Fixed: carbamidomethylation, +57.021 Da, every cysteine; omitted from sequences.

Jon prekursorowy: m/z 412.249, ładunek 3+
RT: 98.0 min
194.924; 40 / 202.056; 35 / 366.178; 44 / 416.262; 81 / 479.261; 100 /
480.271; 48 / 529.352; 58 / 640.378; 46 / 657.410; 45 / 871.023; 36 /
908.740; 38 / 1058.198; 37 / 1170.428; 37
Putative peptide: HLDLVQLIQR
Match probability: 0.99
Molecular formula: C55H95N17O15; Monoisotopic mass: 1233.7194 Da; Explained intensity: 58%; Protein match: Small ribosomal subunit protein mS27 (MRPS27, Q92552); Taxon: Homo sapiens; Measured neutral mass: 1233.725 Da; Termini: one end was not made by the enzyme; Stretches of unproven order: H1-D3, I8-R10
Ions assigned: b3 366.178, y3 416.262, b4 479.261, y4 529.352, y5-NH3 640.378, y5 657.410

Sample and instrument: Source organism: Homo sapiens. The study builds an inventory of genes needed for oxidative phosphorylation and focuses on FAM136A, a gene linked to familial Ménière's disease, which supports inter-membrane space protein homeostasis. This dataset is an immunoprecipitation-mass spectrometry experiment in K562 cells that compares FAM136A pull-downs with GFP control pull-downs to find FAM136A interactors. Proteins were proteolysed with trypsin. Spectra were acquired by HCD fragmentation; the instrument was Orbitrap Exploris 480.